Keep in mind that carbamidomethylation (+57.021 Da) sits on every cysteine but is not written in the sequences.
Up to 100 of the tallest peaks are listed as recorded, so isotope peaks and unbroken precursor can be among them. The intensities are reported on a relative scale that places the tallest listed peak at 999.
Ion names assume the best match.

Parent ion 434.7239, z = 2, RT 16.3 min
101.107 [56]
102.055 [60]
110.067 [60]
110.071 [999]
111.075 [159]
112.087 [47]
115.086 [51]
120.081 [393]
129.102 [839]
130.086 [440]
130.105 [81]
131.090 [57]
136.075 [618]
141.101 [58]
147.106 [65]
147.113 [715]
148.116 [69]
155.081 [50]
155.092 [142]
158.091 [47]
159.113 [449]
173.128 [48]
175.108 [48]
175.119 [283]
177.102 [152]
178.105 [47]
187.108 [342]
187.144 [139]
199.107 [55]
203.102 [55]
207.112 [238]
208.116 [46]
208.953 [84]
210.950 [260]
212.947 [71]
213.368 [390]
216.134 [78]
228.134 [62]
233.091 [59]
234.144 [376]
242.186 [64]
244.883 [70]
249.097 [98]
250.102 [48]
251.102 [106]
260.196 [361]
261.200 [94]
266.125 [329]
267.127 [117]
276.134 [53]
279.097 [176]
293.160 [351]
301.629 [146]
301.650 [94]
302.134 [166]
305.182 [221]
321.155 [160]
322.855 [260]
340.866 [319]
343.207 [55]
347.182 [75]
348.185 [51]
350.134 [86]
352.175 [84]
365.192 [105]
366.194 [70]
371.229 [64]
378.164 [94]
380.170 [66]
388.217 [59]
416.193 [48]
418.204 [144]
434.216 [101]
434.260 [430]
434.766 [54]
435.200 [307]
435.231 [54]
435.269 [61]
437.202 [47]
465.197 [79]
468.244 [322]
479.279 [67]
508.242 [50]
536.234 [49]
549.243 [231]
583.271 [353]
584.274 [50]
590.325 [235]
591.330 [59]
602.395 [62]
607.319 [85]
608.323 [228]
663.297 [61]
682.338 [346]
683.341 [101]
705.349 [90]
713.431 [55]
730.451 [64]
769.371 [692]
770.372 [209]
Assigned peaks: y1 147.113, y2 234.144, y3 305.182, y4 468.244, y5 583.271, y6 682.338, y7 769.371, b2 187.108, y1-H2O 129.102, y1-NH3 130.086, y2-H2O 216.134, a2 159.113, internal-SVD 302.134, internal-DYA 350.134, internal-VDY 378.164, internal-SVDY 465.197, K immonium 101.107, Y immonium 136.075, y1-H2O iso1 130.105, y1-NH3 iso1 131.090, y1 iso1 148.116, y5 iso1 584.274, y6 iso1 683.341, y7 iso1 770.372
Top hit: VSVDYASK
Estimated confidence: 99%
Mods: none
Chemical formula: C38H61N9O14
Precursor mass error: -0.6 ppm
Intensity explained: 40%
Taxon: Xenopus laevis
Termini: one end was not made by the enzyme
Order taken from the database: none

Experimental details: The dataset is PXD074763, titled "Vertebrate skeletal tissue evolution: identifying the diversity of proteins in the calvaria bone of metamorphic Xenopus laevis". Sampled organism(s): Xenopus laevis. The sample: material: calvaria bone (frontoparietal); time: stage NF60 (metamorphic tadpole). Proteins were proteolysed with trypsin. Instrument = Q Exactive HF-X; fragmentation = HCD.